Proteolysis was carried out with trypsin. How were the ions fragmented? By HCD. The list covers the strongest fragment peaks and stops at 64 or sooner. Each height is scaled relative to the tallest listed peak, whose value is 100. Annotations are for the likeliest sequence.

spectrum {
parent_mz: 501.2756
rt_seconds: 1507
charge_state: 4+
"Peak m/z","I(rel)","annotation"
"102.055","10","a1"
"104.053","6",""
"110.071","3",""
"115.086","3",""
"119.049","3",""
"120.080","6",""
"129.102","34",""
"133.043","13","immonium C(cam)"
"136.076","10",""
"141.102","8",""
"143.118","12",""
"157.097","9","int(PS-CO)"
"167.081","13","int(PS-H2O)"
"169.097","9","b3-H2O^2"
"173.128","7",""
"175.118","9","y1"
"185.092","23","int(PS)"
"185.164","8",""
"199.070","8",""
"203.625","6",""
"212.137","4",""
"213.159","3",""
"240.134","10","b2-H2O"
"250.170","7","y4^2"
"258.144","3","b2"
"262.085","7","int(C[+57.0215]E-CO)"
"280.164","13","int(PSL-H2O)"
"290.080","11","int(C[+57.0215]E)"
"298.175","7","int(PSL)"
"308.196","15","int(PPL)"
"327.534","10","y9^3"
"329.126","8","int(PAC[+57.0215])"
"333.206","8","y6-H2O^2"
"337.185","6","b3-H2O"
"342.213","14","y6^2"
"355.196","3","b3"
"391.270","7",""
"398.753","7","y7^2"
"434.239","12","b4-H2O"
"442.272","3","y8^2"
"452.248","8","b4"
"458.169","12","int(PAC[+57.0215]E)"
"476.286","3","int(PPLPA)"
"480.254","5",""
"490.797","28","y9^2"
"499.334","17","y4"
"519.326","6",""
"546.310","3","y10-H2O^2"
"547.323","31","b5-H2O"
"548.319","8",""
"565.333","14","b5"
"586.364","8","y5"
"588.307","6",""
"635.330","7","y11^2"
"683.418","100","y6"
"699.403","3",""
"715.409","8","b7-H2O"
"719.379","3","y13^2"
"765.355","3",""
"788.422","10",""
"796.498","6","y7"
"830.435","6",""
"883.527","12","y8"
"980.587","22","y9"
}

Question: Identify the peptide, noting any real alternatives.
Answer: EKPPLPAC[+57.0215]EPSLPSPKVR [confident]

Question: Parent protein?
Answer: Cylicin-1 (CYLC1, P35663), residues 605 to 622.

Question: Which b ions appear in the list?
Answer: b2, b3, b4 and b5.

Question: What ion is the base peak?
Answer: m/z 683.418 is labelled y6, which refers to the last 6 residues (PSPKVR), charge 1+.